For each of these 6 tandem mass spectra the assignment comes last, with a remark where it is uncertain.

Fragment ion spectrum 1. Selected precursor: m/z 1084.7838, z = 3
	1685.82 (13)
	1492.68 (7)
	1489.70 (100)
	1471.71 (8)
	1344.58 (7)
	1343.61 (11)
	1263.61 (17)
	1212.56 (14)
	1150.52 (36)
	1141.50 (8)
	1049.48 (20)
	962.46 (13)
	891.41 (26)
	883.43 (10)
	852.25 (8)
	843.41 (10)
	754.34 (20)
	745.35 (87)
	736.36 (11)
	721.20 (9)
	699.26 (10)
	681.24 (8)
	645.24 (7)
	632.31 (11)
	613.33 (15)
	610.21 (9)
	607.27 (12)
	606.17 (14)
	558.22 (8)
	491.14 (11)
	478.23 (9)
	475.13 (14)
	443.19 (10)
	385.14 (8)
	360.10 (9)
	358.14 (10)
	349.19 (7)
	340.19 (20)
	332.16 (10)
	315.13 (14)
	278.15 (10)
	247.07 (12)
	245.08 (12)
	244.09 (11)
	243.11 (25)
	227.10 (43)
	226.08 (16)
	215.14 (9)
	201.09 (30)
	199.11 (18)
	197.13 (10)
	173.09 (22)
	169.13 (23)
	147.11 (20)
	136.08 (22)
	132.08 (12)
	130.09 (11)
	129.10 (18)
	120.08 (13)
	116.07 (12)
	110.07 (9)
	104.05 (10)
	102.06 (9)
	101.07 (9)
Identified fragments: y1 +K at 147.11, y2 +M at 278.15, y3 +A at 349.19, y4 +E at 478.23, y5 +E at 607.27, y6 +F at 754.34, y7 +H at 891.41, y9 +SA at 1049.48, y10 +T at 1150.52, y11 +I at 1263.61, y11^2+ at 632.31, y13 +PE at 1489.70, y13^2+ at 745.35, y15 +PV at 1685.82, y15^2+ at 843.41, b2 +AE at 201.09, b3 +N at 315.13, b4 +Q at 443.19, b5 +N[Deamidated] at 558.22, b6 +S at 645.24, y1-18 at 129.10, y1-17 at 130.09, y13-18 at 1471.71, b7-17 at 699.26, a2 at 173.09, int. PV-28 at 169.13, int. PV at 197.13, int. PE-28 at 199.11, int. IT at 215.14, int. EN-18 at 226.08, int. PE at 227.10, int. NQ at 243.11, int. EN at 244.09, int. DE at 245.08, int. MD at 247.07, int. PEI at 340.19, int. NQN[Deamidated] at 358.14, int. DED at 360.10, int. DEDD at 475.13, int. DMDE at 491.14, immonium Q at 101.07, immonium E at 102.06, immonium M at 104.05, immonium H at 110.07, immonium F at 120.08
Best match: AENQN[Deamidated]SAMDMDEDDPVPEITSAHFEEAMK - 95%
Modifications: deamidation on N5 | Calculated mass: 3251.3217 Da | Bond coverage: 17 of 28 | Order not fixed by the main ion series: A1-E2, A7-D14, P15-V16, P17-E18, S21-A22

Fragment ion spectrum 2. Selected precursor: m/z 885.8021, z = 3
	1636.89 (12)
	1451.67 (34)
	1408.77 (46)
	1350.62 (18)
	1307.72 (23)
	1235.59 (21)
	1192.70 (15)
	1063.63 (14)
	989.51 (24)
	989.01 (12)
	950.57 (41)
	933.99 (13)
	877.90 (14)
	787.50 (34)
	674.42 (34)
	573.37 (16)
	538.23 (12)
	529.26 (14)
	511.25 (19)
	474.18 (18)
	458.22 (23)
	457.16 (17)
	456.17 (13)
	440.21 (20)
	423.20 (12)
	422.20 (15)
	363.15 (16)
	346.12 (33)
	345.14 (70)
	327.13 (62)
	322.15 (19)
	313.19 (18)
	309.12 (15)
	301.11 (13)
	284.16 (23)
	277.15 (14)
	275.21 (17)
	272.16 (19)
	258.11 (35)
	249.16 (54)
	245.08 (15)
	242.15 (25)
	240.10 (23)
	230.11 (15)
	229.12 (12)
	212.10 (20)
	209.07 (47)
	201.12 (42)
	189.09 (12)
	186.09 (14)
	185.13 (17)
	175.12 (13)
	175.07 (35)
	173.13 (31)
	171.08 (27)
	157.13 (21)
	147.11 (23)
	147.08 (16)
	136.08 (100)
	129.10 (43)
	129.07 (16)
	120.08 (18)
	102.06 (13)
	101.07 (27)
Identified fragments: y1 +K at 147.11, y2 +K at 275.21, y5 +NAL at 573.37, y6 +T at 674.42, y7 +L at 787.50, y8 +Y at 950.57, y10 +EL at 1192.70, y11 +D at 1307.72, y12 +T at 1408.77, y14 +DI at 1636.89, y16^2+ +TE at 933.99, b2 +SS at 175.07, b4 +TS at 363.15, y1-18 at 129.10, y17-18^2+ at 989.01, y17-17^2+ at 989.51, b3-18 at 258.11, b4-18 at 345.14, b5-18 at 458.22, b6-18 at 529.26, a2 at 147.08, int. IA-28 at 157.13, int. ST-18 at 171.08, int. SI-28 at 173.13, int. IA at 185.13, int. NA at 186.09, int. ST at 189.09, int. SI at 201.12, int. QT-18 at 212.10, int. DI at 229.12, int. QT at 230.11, int. IQ at 242.15, int. ED at 245.08, int. LY-28 at 249.16, int. SIA at 272.16, int. LY at 277.15, int. AIQ at 313.19, int. TED at 346.12, int. QTED at 474.18, immonium Q at 101.07, immonium E at 102.06, immonium Y at 136.08
Best match: SSTSIAIQTEDITDELYLTNALKK as its M+1 isotope - 99%
Modifications: none | Calculated mass: 2653.3698 Da | Bond coverage: 13 of 23 | Order not fixed by the main ion series: T3-S4, I5-Q8, T9-E10, D11-I12, E15-L16, N20-L22

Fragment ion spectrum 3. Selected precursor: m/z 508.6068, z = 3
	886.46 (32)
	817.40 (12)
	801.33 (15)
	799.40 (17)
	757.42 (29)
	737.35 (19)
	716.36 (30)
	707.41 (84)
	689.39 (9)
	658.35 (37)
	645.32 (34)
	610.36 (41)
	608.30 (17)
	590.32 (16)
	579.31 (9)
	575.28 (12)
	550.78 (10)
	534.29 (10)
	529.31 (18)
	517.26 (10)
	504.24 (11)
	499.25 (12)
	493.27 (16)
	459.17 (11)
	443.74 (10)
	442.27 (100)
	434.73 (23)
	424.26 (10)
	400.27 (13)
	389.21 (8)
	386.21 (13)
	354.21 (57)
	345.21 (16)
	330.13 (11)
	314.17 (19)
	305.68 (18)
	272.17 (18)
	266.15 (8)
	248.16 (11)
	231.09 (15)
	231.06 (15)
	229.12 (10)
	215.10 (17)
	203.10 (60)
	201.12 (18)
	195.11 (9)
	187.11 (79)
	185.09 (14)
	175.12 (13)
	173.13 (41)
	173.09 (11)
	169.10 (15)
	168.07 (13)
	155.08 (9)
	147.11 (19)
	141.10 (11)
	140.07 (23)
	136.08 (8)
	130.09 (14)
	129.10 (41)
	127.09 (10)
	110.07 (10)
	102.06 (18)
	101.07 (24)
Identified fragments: y1 +K at 147.11, y2 +T at 248.16, y3 +P at 345.21, y4 +P at 442.27, y6 +PA at 610.36, y6^2+ at 305.68, y7 +P at 707.41, y7^2+ at 354.21, b5 at 517.26, b6 +Q at 645.32, b7 +A at 716.36, b8 +T at 817.40, y1-18 at 129.10, y1-17 at 130.09, y4-18 at 424.26, b2-17 at 169.10, b5-18 at 499.25, b8-18 at 799.40, int. PPA at 266.15, immonium Q at 101.07, immonium E at 102.06
Best match: KGETTQATPPAPPTK - 99%
Modifications: none | Calculated mass: 1522.7991 Da | Bond coverage: 9 of 14 | Source protein: Caprin homolog (Capr, Q9I7D3) | Termini: one end was not made by the enzyme | Order not fixed by the main ion series: K1-T5, P10-A11

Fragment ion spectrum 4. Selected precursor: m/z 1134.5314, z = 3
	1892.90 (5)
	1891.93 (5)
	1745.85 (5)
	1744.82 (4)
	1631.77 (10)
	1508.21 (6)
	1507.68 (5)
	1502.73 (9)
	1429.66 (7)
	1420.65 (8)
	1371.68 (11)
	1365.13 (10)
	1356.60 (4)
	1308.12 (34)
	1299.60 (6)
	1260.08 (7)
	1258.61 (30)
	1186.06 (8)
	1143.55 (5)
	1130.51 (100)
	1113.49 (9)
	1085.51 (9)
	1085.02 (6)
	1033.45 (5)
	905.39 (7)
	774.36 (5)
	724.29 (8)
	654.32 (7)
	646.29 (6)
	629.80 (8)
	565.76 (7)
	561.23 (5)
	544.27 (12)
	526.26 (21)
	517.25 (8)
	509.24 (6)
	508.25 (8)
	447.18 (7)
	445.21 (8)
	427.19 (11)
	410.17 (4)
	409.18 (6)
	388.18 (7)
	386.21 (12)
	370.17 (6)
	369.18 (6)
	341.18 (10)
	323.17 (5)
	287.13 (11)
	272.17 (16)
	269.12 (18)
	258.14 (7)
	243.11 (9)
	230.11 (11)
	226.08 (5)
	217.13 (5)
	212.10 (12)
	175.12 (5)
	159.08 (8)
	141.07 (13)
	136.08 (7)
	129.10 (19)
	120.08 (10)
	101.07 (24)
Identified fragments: y1 +R at 175.12, y2 +P at 272.17, y4 +MN at 517.25, y5 +E at 646.29, y6 +Q at 774.36, y7 +M at 905.39, y8 +Q at 1033.45, y9 +P at 1130.51, y9^2+ at 565.76, y10 +K at 1258.61, y10^2+ at 629.80, y11 +I at 1371.68, y12 +M at 1502.73, y13 +E at 1631.77, y15 +FL at 1891.93, y17^2+ +NY at 1085.02, y19^2+ +SD at 1186.06, y21^2+ +PF at 1308.12, y22^2+ +N at 1365.13, b2 +GT at 159.08, b3 +Q at 287.13, b4 +T at 388.18, b5 +G at 445.21, b6 +V at 544.27, b26^2+ at 1508.21, y9-17 at 1113.49, y21-17^2+ at 1299.60, y22-17^2+ at 1356.60, y23-17^2+ at 1420.65, b2-18 at 141.07, b3-18 at 269.12, b4-18 at 370.17, b5-18 at 427.19, b6-18 at 526.26, b7-18 at 654.32, int. NP at 212.10, int. TQ at 230.11, int. QN at 243.11, int. TGV at 258.14, int. QTGV at 386.21, int. PFSDNY at 724.29, immonium Q at 101.07, immonium F at 120.08, immonium Y at 136.08
Best match: GTQTGVQNPFSDNYFLEMIKPQMQEMNPR as its M+1 isotope - 95%
Modifications: none | Calculated mass: 3399.5686 Da | Bond coverage: 23 of 28 | Source protein: Transcription factor (stwl, Q24156) | Order not fixed by the main ion series: G1-T2, P9-F10, S11-D12, N13-Y14, F15-L16

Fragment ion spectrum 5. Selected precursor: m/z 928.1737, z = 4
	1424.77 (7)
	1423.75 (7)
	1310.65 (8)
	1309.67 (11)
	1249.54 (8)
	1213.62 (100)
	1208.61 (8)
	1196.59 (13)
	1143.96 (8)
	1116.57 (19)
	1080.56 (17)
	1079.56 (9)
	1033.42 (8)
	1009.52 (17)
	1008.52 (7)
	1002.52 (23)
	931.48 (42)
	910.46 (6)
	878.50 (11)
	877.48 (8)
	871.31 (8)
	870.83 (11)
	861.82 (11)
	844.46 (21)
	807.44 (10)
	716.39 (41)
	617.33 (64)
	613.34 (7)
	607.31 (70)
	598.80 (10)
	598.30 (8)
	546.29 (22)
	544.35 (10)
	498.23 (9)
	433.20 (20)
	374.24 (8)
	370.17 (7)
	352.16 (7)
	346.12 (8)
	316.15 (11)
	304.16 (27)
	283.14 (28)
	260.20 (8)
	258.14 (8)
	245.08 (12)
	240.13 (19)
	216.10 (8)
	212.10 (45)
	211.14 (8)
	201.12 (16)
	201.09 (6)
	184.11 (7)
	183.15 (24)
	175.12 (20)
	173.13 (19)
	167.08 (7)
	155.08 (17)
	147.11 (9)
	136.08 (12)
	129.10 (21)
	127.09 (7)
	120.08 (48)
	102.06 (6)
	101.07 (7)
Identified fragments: y1 +R at 175.12, y2 +E at 304.16, y3 +E at 433.20, y4 +L at 546.29, y5 +A at 617.33, y6 +V at 716.39, y7 +Q at 844.46, y8 +S at 931.48, y9 +A at 1002.52, y10 +N at 1116.57, y11 +P at 1213.62, y11^2+ at 607.31, y13 +PL at 1423.75, b2 +EK at 258.14, b15^2+ at 870.83, b21^2+ at 1143.96, y11-17 at 1196.59, y11-18^2+ at 598.30, y11-17^2+ at 598.80, y12-17 at 1309.67, b2-18 at 240.13, b15-18^2+ at 861.82, b19-17^2+ at 1033.42, a1 at 102.06, int. GP-28 at 127.09, int. GP at 155.08, int. PL-28 at 183.15, int. PN-28 at 184.11, int. EA at 201.09, int. PL at 211.14, int. PN at 212.10, int. SQ at 216.10, int. ED at 245.08, int. PNA at 283.14, int. PNAS at 370.17, immonium Q at 101.07, immonium F at 120.08
Best match: EKS[Phospho]PTKEAEAEDDDDLAGTFGPLPNASQVALEER - 75%; EKSPT[Phospho]KEAEAEDDDDLAGTFGPLPNASQVALEER - 10%
Localization is not certain.
Source protein: RE07395p (CG3641, Q8SZC1)

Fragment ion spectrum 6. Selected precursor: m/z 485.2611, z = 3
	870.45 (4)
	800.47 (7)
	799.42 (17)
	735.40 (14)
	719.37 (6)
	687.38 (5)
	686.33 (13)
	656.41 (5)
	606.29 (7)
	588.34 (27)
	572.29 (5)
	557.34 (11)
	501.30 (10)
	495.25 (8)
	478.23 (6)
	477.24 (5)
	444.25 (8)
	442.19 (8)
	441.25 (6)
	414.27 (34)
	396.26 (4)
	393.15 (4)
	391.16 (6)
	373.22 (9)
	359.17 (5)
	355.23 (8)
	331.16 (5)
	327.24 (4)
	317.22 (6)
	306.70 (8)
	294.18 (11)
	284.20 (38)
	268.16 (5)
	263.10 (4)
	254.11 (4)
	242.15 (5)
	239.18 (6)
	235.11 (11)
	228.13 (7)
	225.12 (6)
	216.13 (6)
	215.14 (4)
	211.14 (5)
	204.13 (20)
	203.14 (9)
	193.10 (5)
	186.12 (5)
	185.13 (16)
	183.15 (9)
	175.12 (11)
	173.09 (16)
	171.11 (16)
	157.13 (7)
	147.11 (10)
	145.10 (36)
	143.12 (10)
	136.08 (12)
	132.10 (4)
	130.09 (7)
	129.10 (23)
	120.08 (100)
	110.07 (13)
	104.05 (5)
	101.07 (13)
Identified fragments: no assignments
Best match: no reliable match

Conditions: Origin (species): Drosophila melanogaster. Digestion protease: trypsin. The peptide ions were fragmented by HCD; the mass spectrometer was Q Exactive.